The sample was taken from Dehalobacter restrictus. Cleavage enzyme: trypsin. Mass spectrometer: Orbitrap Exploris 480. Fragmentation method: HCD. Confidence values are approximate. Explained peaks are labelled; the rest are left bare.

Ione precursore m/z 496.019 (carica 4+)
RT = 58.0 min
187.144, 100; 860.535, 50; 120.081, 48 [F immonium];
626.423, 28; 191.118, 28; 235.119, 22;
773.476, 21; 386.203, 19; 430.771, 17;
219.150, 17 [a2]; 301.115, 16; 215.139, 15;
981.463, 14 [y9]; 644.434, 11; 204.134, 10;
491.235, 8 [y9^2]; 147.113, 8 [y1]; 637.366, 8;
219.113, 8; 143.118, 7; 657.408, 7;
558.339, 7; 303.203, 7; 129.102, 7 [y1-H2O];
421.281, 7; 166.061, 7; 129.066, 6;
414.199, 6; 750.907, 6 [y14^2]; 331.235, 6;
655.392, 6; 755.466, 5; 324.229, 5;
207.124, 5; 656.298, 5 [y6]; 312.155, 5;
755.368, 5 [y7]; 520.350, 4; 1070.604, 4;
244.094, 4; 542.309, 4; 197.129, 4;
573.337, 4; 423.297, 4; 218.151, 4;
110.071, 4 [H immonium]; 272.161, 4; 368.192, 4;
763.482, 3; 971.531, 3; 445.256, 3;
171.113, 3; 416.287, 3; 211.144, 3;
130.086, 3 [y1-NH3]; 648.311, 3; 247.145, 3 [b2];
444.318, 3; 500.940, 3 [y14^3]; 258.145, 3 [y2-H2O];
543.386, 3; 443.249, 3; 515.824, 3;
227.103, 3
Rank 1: FVPHPPILVPEVGHGEEK (prob. 0.90)
Modifications: none | Elemental formula: C93H141N23O25 | Calculated monoisotopic mass: 1980.0469 Da | Bond coverage: 6 of 17 | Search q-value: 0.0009 | Measured neutral mass: 1980.047 Da